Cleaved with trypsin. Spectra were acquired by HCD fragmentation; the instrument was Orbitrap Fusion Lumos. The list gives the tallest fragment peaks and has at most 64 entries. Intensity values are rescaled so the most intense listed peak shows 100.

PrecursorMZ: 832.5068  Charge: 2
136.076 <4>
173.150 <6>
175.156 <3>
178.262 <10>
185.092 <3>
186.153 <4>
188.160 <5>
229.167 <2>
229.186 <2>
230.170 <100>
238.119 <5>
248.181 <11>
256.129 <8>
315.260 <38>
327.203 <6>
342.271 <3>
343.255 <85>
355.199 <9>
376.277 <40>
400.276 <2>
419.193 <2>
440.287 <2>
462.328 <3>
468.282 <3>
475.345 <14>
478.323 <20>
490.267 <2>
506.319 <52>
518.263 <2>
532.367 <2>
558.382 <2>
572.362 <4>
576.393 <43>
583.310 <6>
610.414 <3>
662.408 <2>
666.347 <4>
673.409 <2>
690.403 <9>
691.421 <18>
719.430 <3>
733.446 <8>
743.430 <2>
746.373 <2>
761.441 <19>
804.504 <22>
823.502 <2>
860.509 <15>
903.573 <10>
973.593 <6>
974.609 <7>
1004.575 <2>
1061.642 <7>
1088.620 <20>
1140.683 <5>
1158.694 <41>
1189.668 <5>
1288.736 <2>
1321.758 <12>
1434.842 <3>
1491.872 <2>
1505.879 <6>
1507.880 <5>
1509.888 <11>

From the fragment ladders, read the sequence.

Precursor neutral mass is 1662.999 Da (m/z 832.5068, charge state 2+).

y series, read from the C-terminus, starting from water plus a proton (19.018):
y1 376.277: +357.259 = K(+229.16)
y2 475.345: +99.068 = V
y3 576.393: +101.048 = T
y4 691.421: +115.028 = D
y5 804.504: +113.083 = L/I
y6 903.573: +99.069 = V
y7 974.609: +71.036 = A
y8 1061.642: +87.033 = S
y9 1158.694: +97.052 = P
y10 1321.758: +163.064 = Y
Difference between MH+ and the last y ion: 342.25 = L/I with the terminal +229.16

b ladder as read from the N-terminus, with a proton (1.007) as the base:
b1 343.255: +342.248 = L/I with the terminal +229.16
b2 506.319: +163.064 = Y
b4 690.403: +184.084 = maybe P + S; order not shown
b5 761.441: +71.038 = A
b6 860.509: +99.068 = V
b7 973.593: +113.084 = L/I
b8 1088.620: +115.027 = D
b9 1189.668: +101.048 = T
b10 1288.736: +99.068 = V
From the final b ion to the whole peptide (MH+ minus water): 357.26 = K(+229.16)

Result: [TMT6plex]-LYPSAVLDTVK[TMT6plex], 1662.996 Da (calculated). Caveat: nothing in these steps tells L from I.

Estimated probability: 0.99
Assigned peaks:
imm. Y	136.076
PS internal	185.092
intact tag	230.170
PSA-H2O internal	238.119
PSA internal	256.129
a1	315.260
b1	343.255
PSAV internal	355.199
y1	376.277
YPSA internal	419.193
PSAVL internal	468.282
y2	475.345
a2	478.323
b2	506.319
y3-H2O	558.382
y3	576.393
PSAVLD internal	583.310
a4	662.408
y4-H2O	673.409
b4	690.403
y4	691.421
a5	733.446
b5-H2O	743.430
b5	761.441
y5	804.504
p-H2O 2+	823.502
b6	860.509
y6	903.573
b7	973.593
y7	974.609
y8	1061.642
b8	1088.620
y9-H2O	1140.683
y9	1158.694
b9	1189.668
b10	1288.736
y10	1321.758